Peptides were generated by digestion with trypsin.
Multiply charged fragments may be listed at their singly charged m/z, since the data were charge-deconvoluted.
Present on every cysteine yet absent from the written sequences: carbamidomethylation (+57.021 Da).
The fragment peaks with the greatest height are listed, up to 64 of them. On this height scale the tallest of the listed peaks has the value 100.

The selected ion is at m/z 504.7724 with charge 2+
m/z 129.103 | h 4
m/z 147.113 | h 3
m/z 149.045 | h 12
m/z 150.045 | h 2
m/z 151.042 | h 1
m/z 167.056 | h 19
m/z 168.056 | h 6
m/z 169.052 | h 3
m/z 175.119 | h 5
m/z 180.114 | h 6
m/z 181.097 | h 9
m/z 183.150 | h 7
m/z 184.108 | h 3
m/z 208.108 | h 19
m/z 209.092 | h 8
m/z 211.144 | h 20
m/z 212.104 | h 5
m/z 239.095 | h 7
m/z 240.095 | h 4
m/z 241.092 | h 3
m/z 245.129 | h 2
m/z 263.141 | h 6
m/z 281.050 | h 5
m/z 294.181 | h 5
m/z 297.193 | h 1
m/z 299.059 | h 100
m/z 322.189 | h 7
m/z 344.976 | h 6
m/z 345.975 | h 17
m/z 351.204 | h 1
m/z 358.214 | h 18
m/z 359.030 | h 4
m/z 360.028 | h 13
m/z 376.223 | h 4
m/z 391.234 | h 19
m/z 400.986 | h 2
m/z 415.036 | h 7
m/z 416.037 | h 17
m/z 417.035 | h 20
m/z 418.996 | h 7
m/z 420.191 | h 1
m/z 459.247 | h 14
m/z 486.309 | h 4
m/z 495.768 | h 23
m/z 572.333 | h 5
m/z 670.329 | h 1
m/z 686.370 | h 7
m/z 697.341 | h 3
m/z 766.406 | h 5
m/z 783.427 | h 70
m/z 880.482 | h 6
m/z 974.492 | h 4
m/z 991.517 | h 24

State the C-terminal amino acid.
Arginine, R.

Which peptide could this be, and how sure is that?
QPPNIHFR
Posterior probability: 0.99

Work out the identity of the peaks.
- y1, 175.119
- b2-H2O, 208.108
- b2-NH3, 209.092
- y2, 322.189
- b4-NH3, 420.191
- y3, 459.247
- precursor-H2O^2, 495.768
- y4, 572.333
- b6-NH3, 670.329
- y5, 686.370
- y6-NH3, 766.406
- y6, 783.427
- y7, 880.482

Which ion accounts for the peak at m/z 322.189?
mz=322.189; ion=y2; description=the last 2 residues (FR), charge 1+

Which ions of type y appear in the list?
y1, y2, y3, y4, y5, y6 and y7.

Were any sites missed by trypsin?
Missed sites: 0.

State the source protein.
GTP-binding protein 128up (LOC118269447, A0A2H1W811, Spodoptera frugiperda), residues 174 to 181; number of other genes with the same peptide: 1.